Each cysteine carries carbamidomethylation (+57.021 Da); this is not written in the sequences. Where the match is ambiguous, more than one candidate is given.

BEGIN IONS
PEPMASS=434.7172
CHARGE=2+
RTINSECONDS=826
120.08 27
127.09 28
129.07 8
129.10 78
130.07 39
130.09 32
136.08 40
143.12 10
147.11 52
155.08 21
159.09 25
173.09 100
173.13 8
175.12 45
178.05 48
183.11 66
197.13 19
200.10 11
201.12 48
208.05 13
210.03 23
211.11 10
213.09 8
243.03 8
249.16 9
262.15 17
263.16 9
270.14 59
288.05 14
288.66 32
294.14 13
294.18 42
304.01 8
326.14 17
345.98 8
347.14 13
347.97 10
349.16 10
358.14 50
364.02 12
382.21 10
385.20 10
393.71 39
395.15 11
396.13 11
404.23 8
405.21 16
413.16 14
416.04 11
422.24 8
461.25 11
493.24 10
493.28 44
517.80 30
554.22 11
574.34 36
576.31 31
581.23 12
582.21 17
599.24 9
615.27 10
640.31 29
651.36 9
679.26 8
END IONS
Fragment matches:
Imm-F	120.08
y1-18	129.10
y1-17	130.09
y1	147.11
a2	201.12
b2-18	211.11
y2	294.18
M[Oxidation]AQ internal	347.14
b3-18	358.14
y3-18	404.23
y3-17	405.21
y3	422.24
y4	493.28
y5-64	576.31
y5	640.31
Proposed peptides: {"EVM[Oxidation]AQFK": 0.99}
Chemical formula: C38H61N9O12S
Calculated mass: 867.4160 Da
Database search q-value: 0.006
Precursor neutral mass: 867.420 Da

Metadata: The sample analysed here came from Homo sapiens. The sample: material: oocyte (single cell); time: metaphase II; treatment: in vivo maturation. For digestion, trypsin was used. The fragmentation method was HCD, and the measurements were made on Q Exactive HF.